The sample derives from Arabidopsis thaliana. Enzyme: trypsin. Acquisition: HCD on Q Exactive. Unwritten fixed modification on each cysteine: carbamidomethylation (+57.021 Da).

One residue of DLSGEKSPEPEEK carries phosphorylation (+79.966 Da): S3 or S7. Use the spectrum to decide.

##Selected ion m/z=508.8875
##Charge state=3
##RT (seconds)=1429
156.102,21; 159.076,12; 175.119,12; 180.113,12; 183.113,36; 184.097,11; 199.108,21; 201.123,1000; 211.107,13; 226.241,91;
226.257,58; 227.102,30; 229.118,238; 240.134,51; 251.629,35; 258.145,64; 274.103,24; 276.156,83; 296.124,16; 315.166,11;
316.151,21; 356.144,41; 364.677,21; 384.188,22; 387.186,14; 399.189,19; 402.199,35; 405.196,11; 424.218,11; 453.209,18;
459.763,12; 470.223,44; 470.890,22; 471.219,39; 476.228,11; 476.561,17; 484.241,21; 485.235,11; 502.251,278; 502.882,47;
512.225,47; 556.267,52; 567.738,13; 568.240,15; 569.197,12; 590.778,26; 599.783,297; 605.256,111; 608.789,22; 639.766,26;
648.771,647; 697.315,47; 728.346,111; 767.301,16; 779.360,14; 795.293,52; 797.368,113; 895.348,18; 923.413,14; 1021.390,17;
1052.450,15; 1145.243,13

The modified site is S7, giving DLSGEKS[Phospho]PEPEEK. S7 fits y8++ at 512.225, y10++ at 605.256 and y7 at 895.348; the alternative, S3, fails to.

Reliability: secure
Marked peaks: PE-CO internal = 199.108, a2 = 201.123, b2-H2O = 211.107, PE internal = 227.102, b2 = 229.118, y4++ = 251.629, y2-H2O = 258.145, SGE internal = 274.103, y2 = 276.156, GEK internal = 315.166, b3 = 316.151, EPE internal = 356.144, y6++ = 364.677, y3-H2O = 387.186, y7-H3PO4++ = 399.189, SGEK internal = 402.199, y3 = 405.196, prec-H3PO4+++ = 476.228, prec-H3PO4+++ iso1 = 476.561, y4-H2O = 484.241, y4 = 502.251, prec-H2O+++ = 502.882, y8++ = 512.225, y10-H3PO4++ = 556.267, y9-H2O++ = 567.738, y9-H2O++ iso1 = 568.240, y11-H3PO4++ = 599.783, y10++ = 605.256, y11-H2O++ = 639.766, y11++ = 648.771, y6 = 728.346, y7-H3PO4 = 797.368, y7 = 895.348